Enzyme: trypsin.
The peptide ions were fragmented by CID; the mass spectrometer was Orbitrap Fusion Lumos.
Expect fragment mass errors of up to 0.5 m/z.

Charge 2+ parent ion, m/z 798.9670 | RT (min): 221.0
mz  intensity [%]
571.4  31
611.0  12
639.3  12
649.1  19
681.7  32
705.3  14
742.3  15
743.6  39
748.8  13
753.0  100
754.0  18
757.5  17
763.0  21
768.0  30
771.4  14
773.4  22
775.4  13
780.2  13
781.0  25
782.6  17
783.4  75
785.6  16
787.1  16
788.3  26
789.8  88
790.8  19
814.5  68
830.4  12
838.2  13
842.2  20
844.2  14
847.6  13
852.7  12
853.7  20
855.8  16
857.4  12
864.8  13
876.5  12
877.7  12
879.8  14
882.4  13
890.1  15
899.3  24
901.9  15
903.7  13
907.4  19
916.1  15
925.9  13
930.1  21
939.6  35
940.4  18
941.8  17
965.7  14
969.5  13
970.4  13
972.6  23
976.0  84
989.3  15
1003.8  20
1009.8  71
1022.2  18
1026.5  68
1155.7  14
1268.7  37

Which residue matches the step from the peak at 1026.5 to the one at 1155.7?
Between the peaks lies a gap of 129.2, matching glutamate (E), for which the residue mass is 129.0.

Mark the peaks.
y(6) = 814.5, y(8) +PD = 1026.5, y(9) +E = 1155.7, y(10) +L = 1268.7, b(3) +[+229.1629]-VLE = 571.4, b(5) +PD = 783.4, b(6) +W = 969.5, precursor-H2O++ = 789.8

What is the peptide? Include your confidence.
1. [+229.1629]-VLEPDWLVQLR 0.95

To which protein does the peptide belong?
Protein transport protein Sec16B (Sec16b, Q75N33), residues 687 to 697.

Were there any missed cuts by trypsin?
No.

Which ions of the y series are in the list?
y6, y8, y9 and y10.

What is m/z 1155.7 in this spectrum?
m/z 1155.7: y(9), the last 9 residues (EPDWLVQLR), charge 1+.